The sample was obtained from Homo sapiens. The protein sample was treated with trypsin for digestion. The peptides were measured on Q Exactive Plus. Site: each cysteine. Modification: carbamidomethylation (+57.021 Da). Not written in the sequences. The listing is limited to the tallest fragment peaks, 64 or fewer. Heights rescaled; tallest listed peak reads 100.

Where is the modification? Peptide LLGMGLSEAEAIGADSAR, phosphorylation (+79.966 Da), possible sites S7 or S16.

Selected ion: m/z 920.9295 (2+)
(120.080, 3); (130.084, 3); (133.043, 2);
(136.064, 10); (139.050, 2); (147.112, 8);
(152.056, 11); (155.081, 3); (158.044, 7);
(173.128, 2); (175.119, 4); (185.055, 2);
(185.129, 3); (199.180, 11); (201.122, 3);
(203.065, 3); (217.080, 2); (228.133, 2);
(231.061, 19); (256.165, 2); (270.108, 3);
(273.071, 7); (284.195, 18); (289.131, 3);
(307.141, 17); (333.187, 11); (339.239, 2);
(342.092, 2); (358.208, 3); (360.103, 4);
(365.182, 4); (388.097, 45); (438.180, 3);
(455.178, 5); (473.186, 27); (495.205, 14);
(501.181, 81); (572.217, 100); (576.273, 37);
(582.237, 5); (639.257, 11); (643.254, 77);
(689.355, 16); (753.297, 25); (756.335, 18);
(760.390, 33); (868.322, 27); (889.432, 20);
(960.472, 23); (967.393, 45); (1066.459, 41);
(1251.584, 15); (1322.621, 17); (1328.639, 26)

The answer is S7, corresponding to LLGMGLS[+79.9663]EAEAIGADSAR. Localization to S7 is in line with y6 at 576.273, y8 at 760.390 and y10 at 960.472; localization to S16 is not.

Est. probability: 0.99
Ion assignments: y6 at 576.273, y8 at 760.390, y14-H3PO4 at 1328.639, y10 at 960.472, y9 at 889.432, b3 at 284.195, y7 at 689.355, y3 at 333.187, a2 at 199.180, y1 at 175.119